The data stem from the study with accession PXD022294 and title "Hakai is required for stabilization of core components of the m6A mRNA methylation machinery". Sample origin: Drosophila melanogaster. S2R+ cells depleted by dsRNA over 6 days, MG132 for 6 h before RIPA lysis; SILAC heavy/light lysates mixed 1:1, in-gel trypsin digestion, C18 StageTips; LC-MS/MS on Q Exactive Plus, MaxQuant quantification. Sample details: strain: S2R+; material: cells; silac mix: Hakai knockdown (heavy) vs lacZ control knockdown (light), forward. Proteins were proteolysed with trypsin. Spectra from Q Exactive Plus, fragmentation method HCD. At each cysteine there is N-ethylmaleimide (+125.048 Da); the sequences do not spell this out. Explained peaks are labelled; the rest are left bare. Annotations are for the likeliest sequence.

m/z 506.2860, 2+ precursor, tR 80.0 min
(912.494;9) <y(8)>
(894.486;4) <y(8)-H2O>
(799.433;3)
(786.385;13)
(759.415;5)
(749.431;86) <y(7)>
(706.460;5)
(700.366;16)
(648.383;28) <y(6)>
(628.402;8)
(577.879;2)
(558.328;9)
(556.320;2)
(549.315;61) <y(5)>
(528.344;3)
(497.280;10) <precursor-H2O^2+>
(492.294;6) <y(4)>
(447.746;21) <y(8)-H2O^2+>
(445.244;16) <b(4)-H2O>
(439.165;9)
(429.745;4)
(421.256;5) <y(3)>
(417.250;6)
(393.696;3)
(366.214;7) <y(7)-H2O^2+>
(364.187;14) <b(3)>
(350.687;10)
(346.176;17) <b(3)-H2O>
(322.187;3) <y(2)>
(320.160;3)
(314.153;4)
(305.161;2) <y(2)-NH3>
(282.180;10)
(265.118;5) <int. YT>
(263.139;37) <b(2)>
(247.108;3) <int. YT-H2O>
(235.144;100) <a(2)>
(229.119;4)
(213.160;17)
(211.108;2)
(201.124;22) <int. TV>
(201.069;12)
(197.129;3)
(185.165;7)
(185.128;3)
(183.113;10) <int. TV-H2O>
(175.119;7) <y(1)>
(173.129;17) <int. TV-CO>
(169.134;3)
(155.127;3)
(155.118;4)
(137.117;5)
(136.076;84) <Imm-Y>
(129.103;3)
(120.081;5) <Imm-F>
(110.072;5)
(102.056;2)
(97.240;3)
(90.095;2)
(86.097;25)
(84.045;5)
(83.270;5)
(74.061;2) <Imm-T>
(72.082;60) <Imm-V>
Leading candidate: VYTVGAVFR
Confidence: confident, 99%
Modifications: none; Error: +2.5 ppm; Share of listed intensity explained: 74%; From protein: Aspartate--tRNA ligase, cytoplasmic (AspRS, Q9XYM1); Species: Drosophila melanogaster; Stretches of unproven order: none